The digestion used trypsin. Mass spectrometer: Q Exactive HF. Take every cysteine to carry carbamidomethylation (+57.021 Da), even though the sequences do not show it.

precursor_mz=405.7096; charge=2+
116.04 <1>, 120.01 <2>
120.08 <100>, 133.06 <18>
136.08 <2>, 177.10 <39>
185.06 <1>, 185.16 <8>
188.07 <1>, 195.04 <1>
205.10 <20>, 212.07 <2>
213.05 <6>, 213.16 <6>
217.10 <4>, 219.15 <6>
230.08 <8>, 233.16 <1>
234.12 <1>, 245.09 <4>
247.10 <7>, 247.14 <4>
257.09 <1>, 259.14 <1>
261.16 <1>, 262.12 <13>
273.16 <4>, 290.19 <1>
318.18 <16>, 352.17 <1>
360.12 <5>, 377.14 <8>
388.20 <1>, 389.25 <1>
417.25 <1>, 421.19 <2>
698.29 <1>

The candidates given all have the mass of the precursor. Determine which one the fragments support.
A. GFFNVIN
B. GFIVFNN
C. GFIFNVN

Final answer: B, GFIVFNN.

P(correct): 0.98
Fragment assignments:
ion	m/z
y(1)-NH3+	116.04
imm(F)	120.08
y(1)+	133.06
a(2)+	177.10
int. IV-CO	185.16
b(2)+	205.10
int. IV	213.16
int. VF-CO	219.15
y(2)-NH3+	230.08
int. FI-CO	233.16
int. FN-CO	234.12
y(2)+	247.10
int. VF	247.14
int. FI	261.16
int. FN	262.12
a(3)+	290.19
b(3)+	318.18
y(3)-NH3+	377.14
a(4)+	389.25
b(4)+	417.25